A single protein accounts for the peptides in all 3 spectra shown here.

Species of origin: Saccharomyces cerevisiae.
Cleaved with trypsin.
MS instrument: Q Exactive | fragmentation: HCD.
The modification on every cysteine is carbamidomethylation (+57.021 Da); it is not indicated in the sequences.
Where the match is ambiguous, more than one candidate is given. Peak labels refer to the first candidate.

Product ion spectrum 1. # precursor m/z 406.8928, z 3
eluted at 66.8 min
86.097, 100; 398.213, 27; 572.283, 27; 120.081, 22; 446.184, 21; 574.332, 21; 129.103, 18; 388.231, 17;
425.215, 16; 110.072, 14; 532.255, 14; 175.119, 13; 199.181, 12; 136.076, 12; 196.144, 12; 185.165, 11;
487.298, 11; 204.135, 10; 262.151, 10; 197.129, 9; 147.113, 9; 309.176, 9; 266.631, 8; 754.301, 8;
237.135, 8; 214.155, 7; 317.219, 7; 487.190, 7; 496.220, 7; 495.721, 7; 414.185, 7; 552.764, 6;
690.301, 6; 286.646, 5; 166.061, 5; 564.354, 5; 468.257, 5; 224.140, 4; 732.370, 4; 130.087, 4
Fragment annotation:
86.097 imm(L/I)
574.332 y5
388.231 y3
532.255 b4
175.119 y1
487.298 y4
266.631 b4^2+
468.257 b4-CH4SO
732.370 b6
Best hit: LRM(ox)DLSVNVR, probability 0.99

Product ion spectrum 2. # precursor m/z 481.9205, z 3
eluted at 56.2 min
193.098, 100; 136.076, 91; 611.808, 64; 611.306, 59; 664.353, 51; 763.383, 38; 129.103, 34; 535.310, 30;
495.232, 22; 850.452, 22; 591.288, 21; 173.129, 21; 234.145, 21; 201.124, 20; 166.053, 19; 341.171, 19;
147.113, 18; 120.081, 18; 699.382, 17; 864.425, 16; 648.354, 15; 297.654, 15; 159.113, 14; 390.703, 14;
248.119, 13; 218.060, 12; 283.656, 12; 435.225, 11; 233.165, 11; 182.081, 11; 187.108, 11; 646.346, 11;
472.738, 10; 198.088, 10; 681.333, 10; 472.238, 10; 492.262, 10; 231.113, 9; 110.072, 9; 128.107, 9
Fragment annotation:
664.353 y6
129.103 y1-H2O
535.310 y5
495.232 b4
850.452 y8
234.145 y2
341.171 b6^2+
147.113 y1
297.654 b5^2+
390.703 b7^2+
248.119 b4^2+
646.346 y6-H2O
681.333 b6
110.072 imm(H)
Best hit: KNHDVSVESTLSK, probability 0.99

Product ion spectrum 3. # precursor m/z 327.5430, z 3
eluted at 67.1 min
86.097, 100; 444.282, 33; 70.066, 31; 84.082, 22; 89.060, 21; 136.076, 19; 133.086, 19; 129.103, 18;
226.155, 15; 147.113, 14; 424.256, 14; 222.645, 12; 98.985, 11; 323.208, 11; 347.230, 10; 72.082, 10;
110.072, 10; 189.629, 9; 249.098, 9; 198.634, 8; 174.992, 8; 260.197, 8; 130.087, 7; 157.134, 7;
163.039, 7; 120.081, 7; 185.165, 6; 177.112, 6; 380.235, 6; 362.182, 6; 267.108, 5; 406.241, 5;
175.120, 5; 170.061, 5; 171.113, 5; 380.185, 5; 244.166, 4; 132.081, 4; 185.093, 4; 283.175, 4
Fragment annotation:
86.097 imm(L/I)
444.282 y4
70.066 imm(P)
84.082 imm(K-NH3)
129.103 y1-H2O
226.155 b2
147.113 y1
424.256 b4
222.645 y4^2+
347.230 y3
260.197 y2
130.087 y1-NH3
406.241 b4-H2O
185.093 internal PS
Best hit: KPTPLPSLK, probability 0.98

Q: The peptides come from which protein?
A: Protein SCP160 (SCP160, P06105).

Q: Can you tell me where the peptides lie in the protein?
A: KPTPLPSLK (48-56), KNHDVSVESTLSK (137-149), LRMDLSVNVR (1034-1043).

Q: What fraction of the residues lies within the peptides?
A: 32 of 1222 residues covered (3%).